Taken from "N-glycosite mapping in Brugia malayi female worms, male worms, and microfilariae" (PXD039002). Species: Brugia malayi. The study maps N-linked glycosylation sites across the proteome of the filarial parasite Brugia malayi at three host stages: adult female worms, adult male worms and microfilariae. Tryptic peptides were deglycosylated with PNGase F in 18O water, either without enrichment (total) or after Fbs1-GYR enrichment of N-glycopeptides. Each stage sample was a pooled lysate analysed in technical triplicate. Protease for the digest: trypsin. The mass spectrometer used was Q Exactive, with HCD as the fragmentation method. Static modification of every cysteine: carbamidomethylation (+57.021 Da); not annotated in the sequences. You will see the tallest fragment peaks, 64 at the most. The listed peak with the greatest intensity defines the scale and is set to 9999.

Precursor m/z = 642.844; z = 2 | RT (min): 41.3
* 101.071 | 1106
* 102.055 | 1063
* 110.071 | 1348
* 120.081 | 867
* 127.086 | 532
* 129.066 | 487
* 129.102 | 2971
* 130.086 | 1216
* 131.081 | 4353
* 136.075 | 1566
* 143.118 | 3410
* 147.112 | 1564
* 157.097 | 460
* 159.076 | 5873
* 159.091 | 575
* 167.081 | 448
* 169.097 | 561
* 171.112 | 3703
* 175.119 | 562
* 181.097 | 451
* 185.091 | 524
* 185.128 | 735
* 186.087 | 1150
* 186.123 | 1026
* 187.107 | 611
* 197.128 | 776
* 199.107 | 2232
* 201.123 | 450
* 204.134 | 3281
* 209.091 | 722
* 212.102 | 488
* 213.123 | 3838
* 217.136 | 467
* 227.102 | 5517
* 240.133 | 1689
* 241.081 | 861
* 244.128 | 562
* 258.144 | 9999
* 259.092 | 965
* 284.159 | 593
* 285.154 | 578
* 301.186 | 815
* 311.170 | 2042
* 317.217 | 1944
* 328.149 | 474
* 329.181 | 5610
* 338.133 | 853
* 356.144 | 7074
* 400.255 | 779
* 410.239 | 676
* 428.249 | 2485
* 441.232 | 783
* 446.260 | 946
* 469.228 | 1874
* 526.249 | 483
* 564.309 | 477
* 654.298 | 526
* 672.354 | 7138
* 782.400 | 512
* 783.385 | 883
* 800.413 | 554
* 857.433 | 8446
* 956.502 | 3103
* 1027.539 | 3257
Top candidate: SAVAVGQPEEIGK (very strong)
Modifications: none | Formula: C55H93N15O20 | Calculated monoisotopic mass: 1283.6721 Da | Bonds covered: 10 of 12 | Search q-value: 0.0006 | Neutral mass: 1283.673 Da | Order taken from the database: S1-A2, P8-E9
Fragment matches:
101.07: immonium Q
102.06: immonium E
129.10: y1-H2O
130.09: y1-NH3
131.08: a2
143.12: internal AV-CO
147.11: y1
157.10: internal VG
159.08: b2
171.11: internal AV
186.09: internal GQ
186.12: y2-H2O
187.11: y2-NH3
199.11: internal PE-CO
204.13: y2
209.09: internal PE-H2O
227.10: internal PE
240.13: b3-H2O
241.08: internal EE-H2O
258.14: b3
259.09: internal EE
285.15: internal VGQ
301.19: a4
311.17: b4-H2O
317.22: y3
329.18: b4
338.13: internal PEE-H2O
356.14: internal PEE
400.26: a5
410.24: b5-H2O
428.25: b5
446.26: y4
469.23: internal PEEI
526.25: internal PEEIG
672.35: y6
782.40: y7-H2O
783.39: y7-NH3
800.41: y7
857.43: y8
956.50: y9
1027.54: y10